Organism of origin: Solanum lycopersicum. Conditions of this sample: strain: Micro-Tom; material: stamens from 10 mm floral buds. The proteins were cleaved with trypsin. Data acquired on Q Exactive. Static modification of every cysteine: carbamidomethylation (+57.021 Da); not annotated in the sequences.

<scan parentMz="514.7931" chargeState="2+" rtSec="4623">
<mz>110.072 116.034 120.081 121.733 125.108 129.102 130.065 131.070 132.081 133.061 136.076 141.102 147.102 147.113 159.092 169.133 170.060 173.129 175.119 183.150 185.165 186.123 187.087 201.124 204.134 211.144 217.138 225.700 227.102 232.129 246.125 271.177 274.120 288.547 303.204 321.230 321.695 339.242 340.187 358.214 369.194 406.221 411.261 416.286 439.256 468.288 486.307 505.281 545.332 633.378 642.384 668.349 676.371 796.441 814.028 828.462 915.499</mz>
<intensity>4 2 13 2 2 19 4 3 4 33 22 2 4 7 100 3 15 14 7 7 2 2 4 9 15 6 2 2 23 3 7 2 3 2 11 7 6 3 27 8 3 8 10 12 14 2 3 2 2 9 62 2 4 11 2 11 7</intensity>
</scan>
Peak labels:
- y1 +K, 147.113
- y2 +G, 204.134
- y3 +V, 303.204
- y4 +L, 416.286
- y5 +E, 545.332
- y6 +P, 642.384
- y6^2, 321.695
- y7 +W, 828.462
- y8 +S, 915.499
- b2 +LS, 201.124
- y1-18, 129.102
- y2-18, 186.123
- y7-17^2, 406.221
- b3-18, 369.194
- a2, 173.129
- internal PE, 227.102
- internal SW-28, 246.125
- internal SW, 274.120
- internal PEL, 340.187
- internal PELV, 439.256
- imm W, 159.092
Top candidate: LSWPELVGK, high, 99%
PTMs: none; Formula: C49H77N11O13; Explained intensity: 63%; Cleavages seen: 8 of 8; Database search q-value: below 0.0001; Residues the ladder does not order: none